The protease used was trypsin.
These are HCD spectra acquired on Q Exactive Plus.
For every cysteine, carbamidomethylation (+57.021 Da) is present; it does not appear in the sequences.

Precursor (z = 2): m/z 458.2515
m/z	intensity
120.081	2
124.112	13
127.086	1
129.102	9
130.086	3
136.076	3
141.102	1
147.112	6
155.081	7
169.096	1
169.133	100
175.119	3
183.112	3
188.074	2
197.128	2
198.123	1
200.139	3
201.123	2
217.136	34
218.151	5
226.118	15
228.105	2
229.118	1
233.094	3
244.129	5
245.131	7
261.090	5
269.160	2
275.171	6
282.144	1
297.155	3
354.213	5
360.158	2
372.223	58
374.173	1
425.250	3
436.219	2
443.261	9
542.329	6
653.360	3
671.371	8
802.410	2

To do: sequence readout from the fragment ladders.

In neutral form, the 2+ precursor at m/z 458.2515 has a mass of 914.488 Da.

Beginning at water plus a proton (19.018), read the y ions from the C-terminus:
y1 147.112: +128.094 = K
y2 218.151: +71.039 = A
y3 275.171: +57.020 = G
y4 372.223: +97.052 = P
y5 443.261: +71.038 = A
y6 542.329: +99.068 = V
y7 671.371: +129.042 = E
y8 802.410: +131.039 = M
Last y ion to whole peptide (MH+): 113.09 = L/I

b-ion series, N-terminus onward, starting at 1.007 (a proton):
b2 245.131: +244.124 = a gap consistent with F + P, or L/I + M
b3 374.173: +129.042 = E

The peptide comes out as LMEVAPGAK, calculated mass 914.490 Da. The ladders do not distinguish L from I.

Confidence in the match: 0.99
Peak identities:
147.112 y1
218.151 y2
275.171 y3
372.223 y4
443.261 y5
542.329 y6
671.371 y7
802.410 y8
245.131 b2
374.173 b3
129.102 y1-H2O
130.086 y1-NH3
200.139 y2-H2O
201.123 y2-NH3
354.213 y4-H2O
653.360 y7-H2O
217.136 a2
127.086 int. PG-CO
141.102 int. AP-CO
155.081 int. PG
169.096 int. AP
226.118 int. APG
229.118 int. EV
233.094 int. ME-CO
261.090 int. ME
297.155 int. APGA
360.158 int. MEV